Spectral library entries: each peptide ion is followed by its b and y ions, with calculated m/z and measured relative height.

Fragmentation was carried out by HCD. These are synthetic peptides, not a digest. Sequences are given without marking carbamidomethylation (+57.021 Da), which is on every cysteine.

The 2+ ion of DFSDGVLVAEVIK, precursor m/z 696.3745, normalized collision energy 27
771.497;100 "y7"
1129.646;66 "y11"
263.103;39 "b2"
658.413;38 "y6"
927.587;36 "y9"
559.345;32 "y5"
1042.614;30 "y10"
621.251;16 "b6"
870.566;13 "y8"
350.135;11 "b3"
522.183;11 "b5"
488.308;9 "y4"
260.197;8 "y2"
734.336;8 "b7"
359.265;7 "y3"
147.113;6 "y1"
465.162;6 "b4"
833.404;3 "b8"
565.327;1 "y11++"
1132.552;1 "b11"

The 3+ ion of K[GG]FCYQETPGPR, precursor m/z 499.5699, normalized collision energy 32
426.246;100 "y4"
656.336;22 "y6"
550.244;20 "b3"
527.294;19 "y5"
213.627;16 "y4++"
713.308;13 "b4"
329.193;12 "y3"
390.214;7 "b2"
841.366;7 "b5"
970.409;6 "b6"
175.119;4 "y1"
784.395;4 "y7"
272.172;3 "y2"
264.150;2 "y5++"
421.187;2 "b5++"
275.626;1 "b3++"
357.157;1 "b4++"
485.708;1 "b6++"
536.232;1 "b7++"

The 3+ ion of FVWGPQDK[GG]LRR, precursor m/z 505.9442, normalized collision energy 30
635.344;100 "y9++"
542.305;25 "y8++"
513.794;7 "y7++"
684.878;7 "y10++"
247.144;5 "b2"
175.119;2 "y1"
343.725;2 "y4++"
686.442;2 "y4"

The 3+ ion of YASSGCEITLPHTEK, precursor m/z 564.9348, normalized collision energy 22
729.848;100 "y13++"
235.108;30 "b2"
611.315;22 "y5"
765.367;20 "y14++"
825.446;12 "y7"
686.332;11 "y12++"
642.816;9 "y11++"
724.399;5 "y6"
755.266;5 "b7"
306.161;3 "y5++"
322.140;3 "b3"
413.227;3 "y7++"
362.703;2 "y6++"
377.203;2 "y3"
469.769;2 "y8++"
614.306;2 "y10++"
938.531;2 "y8"
969.398;2 "b9"
868.351;1 "b8"

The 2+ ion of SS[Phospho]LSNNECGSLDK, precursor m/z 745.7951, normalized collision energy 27
1123.468;100 "y10"
679.308;42 "y6"
1036.436;26 "y9"
922.393;21 "y8"
368.122;20 "b3"
808.351;14 "y7"
262.140;13 "y2"
519.277;13 "y5"
618.780;11 "y11++"
562.238;8 "y10++"
375.224;7 "y3"
147.113;5 "y1"
255.038;5 "b2"
462.256;5 "y4"
455.154;3 "b4"
1236.552;2 "y11"
518.722;1 "y9++"
812.282;1 "b7"

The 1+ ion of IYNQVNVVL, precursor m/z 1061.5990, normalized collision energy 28
831.436;100 "b7"
519.256;61 "b4"
618.325;54 "b5"
732.367;39 "b6"
930.504;24 "b8"
277.155;17 "b2"
391.198;17 "b3"
231.170;2 "y2"

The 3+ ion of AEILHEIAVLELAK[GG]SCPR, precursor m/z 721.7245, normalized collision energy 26
832.409;100 "y6"
519.234;91 "y4"
976.546;87 "b9"
761.372;84 "y5"
609.840;53 "b11++"
1218.673;52 "b11"
877.478;51 "b8"
945.493;45 "y7"
473.250;44 "y7++"
1074.536;34 "y8"
416.708;30 "y6++"
868.959;30 "y14++"
432.202;29 "y3"
1089.630;28 "b10"
272.172;27 "y2"
946.501;23 "b16++"
545.319;22 "b10++"
488.777;21 "b9++"
594.314;19 "y9++"
314.171;17 "b3"
806.441;17 "b7"
381.190;16 "y5++"
666.382;15 "b12++"
537.772;14 "y8++"
866.486;14 "b15++"
693.357;12 "b6"
925.501;12 "y15++"
1187.620;12 "y9"
1331.757;12 "b12"
1402.794;12 "b13"
822.970;11 "b14++"
982.043;9 "y16++"
800.430;8 "y13++"
201.087;7 "b2"
564.314;7 "b5"
679.366;7 "y11++"
701.901;7 "b13++"
175.119;6 "y1"
439.243;6 "b8++"
643.848;4 "y10++"
735.909;3 "y12++"